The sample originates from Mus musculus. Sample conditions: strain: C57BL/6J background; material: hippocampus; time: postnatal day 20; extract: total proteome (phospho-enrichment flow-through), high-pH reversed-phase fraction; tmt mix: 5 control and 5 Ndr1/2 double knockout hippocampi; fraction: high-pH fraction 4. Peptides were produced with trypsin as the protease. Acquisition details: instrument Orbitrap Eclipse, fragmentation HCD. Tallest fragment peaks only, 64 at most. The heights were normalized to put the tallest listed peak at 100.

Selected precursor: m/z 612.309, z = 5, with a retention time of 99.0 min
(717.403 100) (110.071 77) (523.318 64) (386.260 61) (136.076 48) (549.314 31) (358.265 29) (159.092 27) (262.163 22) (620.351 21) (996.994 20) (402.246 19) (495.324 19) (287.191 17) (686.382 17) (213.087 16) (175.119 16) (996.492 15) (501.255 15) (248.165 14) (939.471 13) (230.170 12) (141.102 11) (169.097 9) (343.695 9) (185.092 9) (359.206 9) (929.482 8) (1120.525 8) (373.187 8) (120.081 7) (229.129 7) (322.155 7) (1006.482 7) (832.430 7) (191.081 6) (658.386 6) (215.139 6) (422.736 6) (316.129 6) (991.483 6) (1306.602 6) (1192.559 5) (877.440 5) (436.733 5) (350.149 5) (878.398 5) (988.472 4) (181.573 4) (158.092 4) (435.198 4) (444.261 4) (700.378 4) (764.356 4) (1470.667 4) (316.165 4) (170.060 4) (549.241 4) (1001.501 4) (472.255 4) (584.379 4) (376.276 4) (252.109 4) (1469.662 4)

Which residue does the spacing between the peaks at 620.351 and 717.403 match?
The interval measures 97.052 and matches proline (P), residue mass 97.053.

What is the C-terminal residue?
R, that is, arginine.

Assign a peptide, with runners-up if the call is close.
1. [TMT6plex]-GVHYWELTIDRYDNHPDPAFGVAR (confident, 99%)

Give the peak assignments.
y(7): 717.403
immonium H: 110.071
b(3): 523.318
b(2): 386.260
immonium Y: 136.076
y(5): 549.314
a(2): 358.265
immonium W: 159.092
b(3)++: 262.163
y(6): 620.351
b(14)++ isotope: 996.994
y(4): 402.246
a(3): 495.324
b(1): 287.191
b(4): 686.382
int(PD): 213.087
y(1): 175.119
b(14)++: 996.492
b(6)++: 501.255
b(13)++: 939.471
whole tag: 230.170
int(PA-CO): 141.102
int(PA): 169.097
b(4)++: 343.695
int(PD-CO): 185.092
y(7)++: 359.206
y(9): 929.482
int(PAFG): 373.187
immonium F: 120.081
y(2)-NH3: 229.129
int(YW-CO): 322.155
y(8): 832.430
a(4): 658.386
int(LT): 215.139
int(WE): 316.129
b(5)++: 436.733
int(YW): 350.149
y(1)-NH3: 158.092
int(DRY): 435.198
y(7)-NH3: 700.378
int(PAF): 316.165
int(RYDN): 549.241
b(6): 1001.501
int(PAFGV): 472.255
int(NH): 252.109

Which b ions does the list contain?
b1, b2, b3, b4, b5, b6, b13 and b14.

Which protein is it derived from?
E3 ubiquitin-protein ligase TRIM9 (Trim9, Q8C7M3), residues 673 to 696.

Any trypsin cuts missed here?
1, C-terminal to R11.